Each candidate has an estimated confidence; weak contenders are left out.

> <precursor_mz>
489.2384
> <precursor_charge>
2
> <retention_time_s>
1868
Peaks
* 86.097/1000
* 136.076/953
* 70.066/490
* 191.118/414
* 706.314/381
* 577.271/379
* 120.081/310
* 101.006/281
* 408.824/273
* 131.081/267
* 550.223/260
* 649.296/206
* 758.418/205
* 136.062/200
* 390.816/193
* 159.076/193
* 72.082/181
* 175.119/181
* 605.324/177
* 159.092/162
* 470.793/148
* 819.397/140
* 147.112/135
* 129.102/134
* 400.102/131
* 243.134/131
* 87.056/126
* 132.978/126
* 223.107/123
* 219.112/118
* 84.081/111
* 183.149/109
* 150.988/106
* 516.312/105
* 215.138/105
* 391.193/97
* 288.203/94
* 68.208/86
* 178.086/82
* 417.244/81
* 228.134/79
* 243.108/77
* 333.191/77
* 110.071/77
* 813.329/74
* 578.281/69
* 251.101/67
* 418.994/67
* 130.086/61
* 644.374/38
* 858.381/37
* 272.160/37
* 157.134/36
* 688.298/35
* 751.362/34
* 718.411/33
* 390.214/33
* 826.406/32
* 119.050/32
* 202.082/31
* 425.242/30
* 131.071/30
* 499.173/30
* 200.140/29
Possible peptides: {"SAIEWSER": "very strong, 99%"}
Modifications: none
Chemical formula: C42H64N12O15
Theoretical neutral mass: 976.4614 Da
Bond coverage: 5 of 7
Observed mass: 976.462 Da
Residues whose order the peaks leave open: S1-A2, S6-E7
Peaks accounted for: {"175.119": "y1", "391.193": "y3", "577.271": "y4", "706.314": "y5", "819.397": "y6", "159.076": "b2", "272.160": "b3", "688.298": "y5-H2O", "131.081": "a2", "86.097": "immonium L/I", "159.092": "immonium W"}

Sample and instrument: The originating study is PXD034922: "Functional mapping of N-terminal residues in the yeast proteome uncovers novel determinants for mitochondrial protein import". Sample source (organism): Saccharomyces cerevisiae. Sample conditions: strain: BY4741; material: cells; genotype: ARD1-protein A tagged; treatment: bait Ard1p (NatA); extract: IgG affinity purification of translating ribosomes (sel-TRAP). enzyme=trypsin. For these measurements the instrument was Q Exactive and fragmentation was done by HCD.